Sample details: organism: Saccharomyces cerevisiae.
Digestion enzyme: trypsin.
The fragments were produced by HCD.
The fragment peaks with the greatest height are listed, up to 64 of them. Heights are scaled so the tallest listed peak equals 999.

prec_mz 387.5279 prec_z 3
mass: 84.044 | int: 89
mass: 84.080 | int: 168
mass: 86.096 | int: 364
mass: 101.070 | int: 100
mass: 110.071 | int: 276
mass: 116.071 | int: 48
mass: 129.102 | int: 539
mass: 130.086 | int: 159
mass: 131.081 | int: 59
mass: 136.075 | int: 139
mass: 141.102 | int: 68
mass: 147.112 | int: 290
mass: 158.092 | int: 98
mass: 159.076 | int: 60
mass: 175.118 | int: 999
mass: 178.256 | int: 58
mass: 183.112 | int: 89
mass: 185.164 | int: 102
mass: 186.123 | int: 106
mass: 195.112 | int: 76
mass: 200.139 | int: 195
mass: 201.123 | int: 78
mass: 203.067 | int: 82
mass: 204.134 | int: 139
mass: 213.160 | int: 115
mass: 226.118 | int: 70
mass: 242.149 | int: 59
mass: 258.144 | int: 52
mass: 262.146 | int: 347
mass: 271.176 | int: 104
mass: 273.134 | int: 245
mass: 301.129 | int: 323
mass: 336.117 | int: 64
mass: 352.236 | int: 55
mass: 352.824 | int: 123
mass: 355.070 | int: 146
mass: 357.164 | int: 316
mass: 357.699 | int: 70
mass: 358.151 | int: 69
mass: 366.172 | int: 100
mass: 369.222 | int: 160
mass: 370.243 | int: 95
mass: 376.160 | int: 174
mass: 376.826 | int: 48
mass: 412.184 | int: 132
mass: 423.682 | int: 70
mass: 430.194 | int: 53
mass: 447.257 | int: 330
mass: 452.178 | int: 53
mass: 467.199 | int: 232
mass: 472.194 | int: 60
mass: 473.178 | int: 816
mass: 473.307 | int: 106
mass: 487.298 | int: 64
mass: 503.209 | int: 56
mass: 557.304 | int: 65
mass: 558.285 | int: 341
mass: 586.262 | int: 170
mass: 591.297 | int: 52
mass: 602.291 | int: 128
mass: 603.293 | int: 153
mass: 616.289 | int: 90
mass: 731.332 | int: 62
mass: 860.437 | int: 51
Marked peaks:
147.112 → y1
447.257 → y4
301.129 → b2
358.151 → b3
473.178 → b4
586.262 → b5
129.102 → y1-H2O
130.086 → y1-NH3
557.304 → y5-H2O
558.285 → y5-NH3
273.134 → a2
336.117 → int. YGD
84.044 → Imm-Q-NH3
84.080 → Imm-K-NH3
86.096 → Imm-L/I
101.070 → Imm-Q
110.071 → Imm-H
136.075 → Imm-Y
Proposed sequence: HYGDLQGKDK (99%)
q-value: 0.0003
Observed mass: 1159.562 Da